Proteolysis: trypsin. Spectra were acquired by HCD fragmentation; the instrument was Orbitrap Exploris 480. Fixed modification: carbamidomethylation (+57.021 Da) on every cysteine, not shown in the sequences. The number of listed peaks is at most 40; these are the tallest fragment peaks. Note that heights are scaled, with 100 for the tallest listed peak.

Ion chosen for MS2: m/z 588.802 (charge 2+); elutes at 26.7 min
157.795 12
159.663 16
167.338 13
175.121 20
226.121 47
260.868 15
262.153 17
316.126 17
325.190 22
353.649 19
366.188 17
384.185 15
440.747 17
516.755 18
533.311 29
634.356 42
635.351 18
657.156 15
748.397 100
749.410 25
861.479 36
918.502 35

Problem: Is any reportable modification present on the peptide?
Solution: No modifications to list.

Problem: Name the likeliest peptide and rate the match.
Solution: GSNGLNTSLASR (prob. 99%)

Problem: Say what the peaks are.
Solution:
  175.121 y1
  262.153 y2
  316.126 b4
  366.188 y7-NH3++
  533.311 y5
  634.356 y6
  748.397 y7
  861.479 y8
  918.502 y9